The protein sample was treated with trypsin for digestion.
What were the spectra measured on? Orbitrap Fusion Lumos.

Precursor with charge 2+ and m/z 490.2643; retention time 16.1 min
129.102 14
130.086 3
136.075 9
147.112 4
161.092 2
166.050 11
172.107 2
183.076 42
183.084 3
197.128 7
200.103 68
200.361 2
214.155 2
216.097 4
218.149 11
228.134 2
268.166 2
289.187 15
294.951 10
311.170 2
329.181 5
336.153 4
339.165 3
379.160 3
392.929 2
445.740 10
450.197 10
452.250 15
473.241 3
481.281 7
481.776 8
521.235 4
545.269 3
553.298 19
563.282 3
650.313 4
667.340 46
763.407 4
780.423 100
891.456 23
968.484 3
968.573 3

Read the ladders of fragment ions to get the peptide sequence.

Precursor m/z 490.2643 at 2+ works out to 978.514 Da neutral mass.

Starting from water plus a proton (19.018), the y series reads from the C-terminus:
y1 147.112: +128.094 = K
y2 218.149: +71.037 = A
y3 289.187: +71.038 = A
y4 452.250: +163.063 = Y
y5 553.298: +101.048 = T
y6 667.340: +114.042 = N
y7 780.423: +113.083 = L/I
From the end of the y ladder to the whole peptide (MH+): 199.10 = perhaps A + Q (order unknown)

Result: [199.10 Da]LNTYAAK, incomplete where a mass is shown. Read L as L or I.

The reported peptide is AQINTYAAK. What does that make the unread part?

199.10 Da is AQ, whose residues add up to 199.096.
Total: 978.513 Da calculated, 978.514 Da from the precursor.

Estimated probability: 99%
Peak annotations: 129.102 -> y1-H2O | 130.086 -> y1-NH3 | 136.075 -> immonium Y | 147.112 -> y1 | 172.107 -> a2 | 183.076 -> b2-NH3 | 200.103 -> b2 | 216.097 -> int(NT) | 218.149 -> y2 | 228.134 -> int(IN) | 289.187 -> y3 | 311.170 -> int(INT-H2O) | 329.181 -> int(INT) | 336.153 -> int(TYA) | 379.160 -> int(NTY) | 445.740 -> y8-H2O++ | 450.197 -> int(NTYA) | 452.250 -> y4 | 553.298 -> y5 | 650.313 -> y6-NH3 | 667.340 -> y6 | 780.423 -> y7 | 891.456 -> y8-NH3